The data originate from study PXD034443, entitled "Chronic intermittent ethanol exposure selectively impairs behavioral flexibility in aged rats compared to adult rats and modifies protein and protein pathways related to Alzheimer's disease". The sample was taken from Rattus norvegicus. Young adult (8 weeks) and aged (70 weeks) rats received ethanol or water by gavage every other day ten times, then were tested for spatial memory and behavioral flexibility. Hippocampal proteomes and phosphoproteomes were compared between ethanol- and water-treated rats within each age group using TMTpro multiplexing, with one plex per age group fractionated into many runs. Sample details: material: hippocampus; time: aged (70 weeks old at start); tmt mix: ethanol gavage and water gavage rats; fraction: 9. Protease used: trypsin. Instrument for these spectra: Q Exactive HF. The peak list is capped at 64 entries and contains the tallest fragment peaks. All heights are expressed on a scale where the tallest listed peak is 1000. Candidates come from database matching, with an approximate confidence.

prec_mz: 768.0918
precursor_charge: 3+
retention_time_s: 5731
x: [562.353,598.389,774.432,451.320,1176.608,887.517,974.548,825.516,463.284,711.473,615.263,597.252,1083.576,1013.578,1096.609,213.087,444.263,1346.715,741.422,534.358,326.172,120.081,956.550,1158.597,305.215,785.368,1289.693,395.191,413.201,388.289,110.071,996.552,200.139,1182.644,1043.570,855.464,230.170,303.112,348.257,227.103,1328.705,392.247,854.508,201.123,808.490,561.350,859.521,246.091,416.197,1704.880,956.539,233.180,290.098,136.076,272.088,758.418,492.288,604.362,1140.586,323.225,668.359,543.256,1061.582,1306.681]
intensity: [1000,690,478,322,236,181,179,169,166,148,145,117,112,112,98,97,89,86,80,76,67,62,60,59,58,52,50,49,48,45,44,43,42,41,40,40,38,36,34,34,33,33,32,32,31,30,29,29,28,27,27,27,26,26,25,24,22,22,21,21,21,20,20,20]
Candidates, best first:
1) (+304.21)-SAVPDLSSDLGMNIFK(+304.21) | confident
Modified residues: a TMTpro tag on the N-terminus and a TMTpro tag on K16
Formula: C90[13C]14H170N20[15N]4O31S
Theoretical neutral mass: 2301.2536 Da
Precursor error: +0.0 ppm
Bond coverage: 14 of 15
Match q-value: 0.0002
Explained peaks:
ion	m/z
F immonium	120.081
int(LS)	201.123
int(PD)	213.087
int(MN)	246.091
int(SSD-H2O)	272.088
int(SSD)	290.098
int(GMN)	303.112
tag ion	305.215
int(PDL)	326.172
b1	392.247
int(PDLS)	413.201
int(LGMN)	416.197
y1	451.320
b2	463.284
a3	534.358
b3	562.353
y2	598.389
int(PDLSSD)	615.263
y3	711.473
b5	774.432
y4-NH3	808.490
y4	825.516
a6	859.521
b6	887.517
b7-H2O	956.539
y5	956.550
b7	974.548
y6-NH3	996.552
y6	1013.578
b8-H2O	1043.570
b8	1061.582
b9-H2O	1158.597
b9	1176.608
b10	1289.693
b11	1346.715
b14	1704.880